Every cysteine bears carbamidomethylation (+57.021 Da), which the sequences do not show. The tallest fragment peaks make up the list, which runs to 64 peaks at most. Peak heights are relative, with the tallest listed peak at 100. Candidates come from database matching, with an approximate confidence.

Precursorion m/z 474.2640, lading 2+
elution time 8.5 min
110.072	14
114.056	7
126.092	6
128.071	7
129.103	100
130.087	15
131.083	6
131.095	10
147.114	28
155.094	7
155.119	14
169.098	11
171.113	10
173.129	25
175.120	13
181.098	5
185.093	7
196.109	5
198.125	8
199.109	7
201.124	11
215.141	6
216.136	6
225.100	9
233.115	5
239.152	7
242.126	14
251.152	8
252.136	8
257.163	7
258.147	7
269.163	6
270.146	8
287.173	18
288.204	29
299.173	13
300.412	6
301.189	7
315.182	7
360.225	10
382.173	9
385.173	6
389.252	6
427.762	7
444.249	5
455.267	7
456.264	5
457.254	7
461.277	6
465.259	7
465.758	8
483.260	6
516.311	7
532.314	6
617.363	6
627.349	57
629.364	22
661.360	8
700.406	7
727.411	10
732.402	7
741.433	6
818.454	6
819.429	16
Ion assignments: y1 = 147.11, y4 = 360.23, y5 = 461.28, y7 = 661.36, y8 = 732.40, y9 = 819.43, b2 = 216.14, b3 = 287.17, y1-H2O = 129.10, y1-NH3 = 130.09, y5-NH3 = 444.25, b2-H2O = 198.13, b2-NH3 = 199.11, b3-H2O = 269.16, b3-NH3 = 270.15, p-H2O^2+ = 465.26, p-NH3^2+ = 465.76
Candidates:
1) KSAP(ox)STGGVK [favoured, 75%]

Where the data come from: Species: Homo sapiens. Proteolytic enzyme: trypsin. Fragmentation was carried out by HCD, with Q Exactive as the instrument.